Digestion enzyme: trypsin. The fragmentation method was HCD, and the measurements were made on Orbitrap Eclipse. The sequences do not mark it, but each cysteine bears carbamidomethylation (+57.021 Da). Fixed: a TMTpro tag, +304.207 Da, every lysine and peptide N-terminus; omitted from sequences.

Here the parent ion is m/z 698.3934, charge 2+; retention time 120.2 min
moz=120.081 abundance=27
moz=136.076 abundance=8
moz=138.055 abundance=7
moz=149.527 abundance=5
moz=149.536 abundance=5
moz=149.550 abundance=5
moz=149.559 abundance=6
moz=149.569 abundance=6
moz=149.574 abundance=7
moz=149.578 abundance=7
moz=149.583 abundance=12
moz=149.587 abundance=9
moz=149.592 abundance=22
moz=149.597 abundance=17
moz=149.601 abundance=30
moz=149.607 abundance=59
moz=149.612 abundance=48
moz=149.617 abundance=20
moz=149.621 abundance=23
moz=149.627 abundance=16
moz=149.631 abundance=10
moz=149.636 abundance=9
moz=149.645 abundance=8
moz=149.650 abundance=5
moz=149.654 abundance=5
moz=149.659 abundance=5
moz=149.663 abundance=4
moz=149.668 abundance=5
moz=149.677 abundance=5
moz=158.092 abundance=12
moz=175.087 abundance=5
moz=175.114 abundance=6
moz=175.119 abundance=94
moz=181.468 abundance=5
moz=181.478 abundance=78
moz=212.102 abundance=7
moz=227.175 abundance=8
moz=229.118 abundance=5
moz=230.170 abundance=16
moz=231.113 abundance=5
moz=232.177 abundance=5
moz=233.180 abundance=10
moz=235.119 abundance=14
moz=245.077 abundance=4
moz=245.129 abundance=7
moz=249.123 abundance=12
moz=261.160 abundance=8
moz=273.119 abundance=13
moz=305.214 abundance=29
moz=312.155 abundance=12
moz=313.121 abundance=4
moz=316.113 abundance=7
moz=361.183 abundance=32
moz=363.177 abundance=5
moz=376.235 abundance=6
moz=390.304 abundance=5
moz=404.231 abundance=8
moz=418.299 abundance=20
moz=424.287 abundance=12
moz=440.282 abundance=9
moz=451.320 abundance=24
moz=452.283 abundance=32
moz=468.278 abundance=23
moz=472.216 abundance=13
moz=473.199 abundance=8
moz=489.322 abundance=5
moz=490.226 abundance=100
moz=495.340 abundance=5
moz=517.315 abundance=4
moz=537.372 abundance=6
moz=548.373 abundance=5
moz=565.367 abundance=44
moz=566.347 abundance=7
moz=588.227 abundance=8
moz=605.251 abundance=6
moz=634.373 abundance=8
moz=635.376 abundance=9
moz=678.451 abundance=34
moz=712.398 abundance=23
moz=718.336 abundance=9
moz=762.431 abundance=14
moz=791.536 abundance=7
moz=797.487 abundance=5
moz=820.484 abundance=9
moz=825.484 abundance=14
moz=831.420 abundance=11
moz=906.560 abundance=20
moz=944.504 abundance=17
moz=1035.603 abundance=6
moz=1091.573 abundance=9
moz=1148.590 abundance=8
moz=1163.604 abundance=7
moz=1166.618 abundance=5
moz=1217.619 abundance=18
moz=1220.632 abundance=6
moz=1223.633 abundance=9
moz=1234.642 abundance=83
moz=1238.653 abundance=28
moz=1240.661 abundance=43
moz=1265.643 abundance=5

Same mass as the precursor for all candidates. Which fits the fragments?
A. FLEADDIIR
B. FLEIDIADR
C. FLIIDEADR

C
A count of matched b and y ions gives 5 for A, 7 for B and 13 for C.

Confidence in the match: 99%
Peaks accounted for:
120.081: Imm-F
158.092: y1-NH3
175.119: y1
273.119: y2-NH3
305.214: cleaved tag
316.113: internal DEA
361.183: y3
424.287: a1
452.283: b1
472.216: y4-H2O
473.199: y4-NH3
490.226: y4
537.372: a2
565.367: b2
588.227: y5-NH3
605.251: y5
678.451: b3
718.336: y6
791.536: b4
831.420: y7
906.560: b5
944.504: y8
1035.603: b6